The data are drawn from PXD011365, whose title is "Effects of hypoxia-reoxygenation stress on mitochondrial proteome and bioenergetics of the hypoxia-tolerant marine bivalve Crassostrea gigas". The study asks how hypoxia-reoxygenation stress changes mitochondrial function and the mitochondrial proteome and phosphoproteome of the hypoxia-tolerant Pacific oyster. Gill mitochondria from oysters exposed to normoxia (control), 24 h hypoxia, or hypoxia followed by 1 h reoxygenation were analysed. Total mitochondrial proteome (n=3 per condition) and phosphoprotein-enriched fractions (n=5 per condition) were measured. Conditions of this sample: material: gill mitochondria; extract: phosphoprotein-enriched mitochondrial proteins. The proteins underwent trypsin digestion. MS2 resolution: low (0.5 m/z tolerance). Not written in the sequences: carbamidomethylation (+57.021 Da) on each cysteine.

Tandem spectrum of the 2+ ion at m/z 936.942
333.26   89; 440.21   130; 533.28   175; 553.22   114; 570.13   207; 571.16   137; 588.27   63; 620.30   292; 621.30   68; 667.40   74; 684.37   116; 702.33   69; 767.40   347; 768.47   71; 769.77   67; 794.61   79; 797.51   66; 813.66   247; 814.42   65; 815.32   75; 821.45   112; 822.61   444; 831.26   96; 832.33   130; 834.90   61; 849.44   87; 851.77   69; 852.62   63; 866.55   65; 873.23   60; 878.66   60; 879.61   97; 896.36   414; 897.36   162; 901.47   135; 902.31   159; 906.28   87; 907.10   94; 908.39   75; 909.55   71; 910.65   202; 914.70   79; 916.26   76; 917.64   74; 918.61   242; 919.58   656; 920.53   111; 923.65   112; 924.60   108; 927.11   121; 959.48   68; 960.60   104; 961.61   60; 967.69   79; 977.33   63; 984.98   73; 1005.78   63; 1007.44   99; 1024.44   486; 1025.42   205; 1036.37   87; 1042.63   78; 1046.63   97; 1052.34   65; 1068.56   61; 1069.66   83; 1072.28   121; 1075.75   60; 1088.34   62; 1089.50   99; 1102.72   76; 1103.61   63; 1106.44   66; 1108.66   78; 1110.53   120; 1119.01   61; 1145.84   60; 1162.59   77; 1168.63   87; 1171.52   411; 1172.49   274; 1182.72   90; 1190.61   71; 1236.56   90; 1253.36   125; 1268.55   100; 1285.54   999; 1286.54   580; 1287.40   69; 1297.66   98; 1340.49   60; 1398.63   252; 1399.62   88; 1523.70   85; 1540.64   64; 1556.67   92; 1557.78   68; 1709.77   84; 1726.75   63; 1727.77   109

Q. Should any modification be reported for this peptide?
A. None.

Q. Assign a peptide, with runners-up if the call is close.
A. DNSGTINFQEFSSLWK
Est. probability: 99%

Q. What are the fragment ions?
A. y10 = 1285.54, y10 isotope = 1286.54, y8 = 1024.44, y14(2+) = 822.61, y7 = 896.36, y9 = 1171.52, y6 = 767.40, y5 = 620.30, y9 isotope = 1172.49, y11 = 1398.63, b6-H2O = 570.13, y8 isotope = 1025.42, y4 = 533.28, y7 isotope = 897.36, b8-NH3 = 832.33, b11 = 1253.36, b7-H2O = 684.37, y10-NH3 = 1268.55, y8-NH3 = 1007.44, y15(2+) = 879.61, b8-H2O = 831.26, y13 = 1556.67, y2 = 333.26, y11 isotope = 1399.62, b8 = 849.44, b15-NH3 = 1709.77, y6 isotope = 768.47, b7 = 702.33, y5 isotope = 621.30, b9-H2O = 959.48, y13 isotope = 1557.78, b10 = 1106.44, b14 = 1540.64, b15 = 1726.75, b9 = 977.33, b6 = 588.27, b10-H2O = 1088.34, b12 = 1340.49

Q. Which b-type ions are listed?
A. b6, b7, b8, b9, b10, b11, b12, b14 and b15.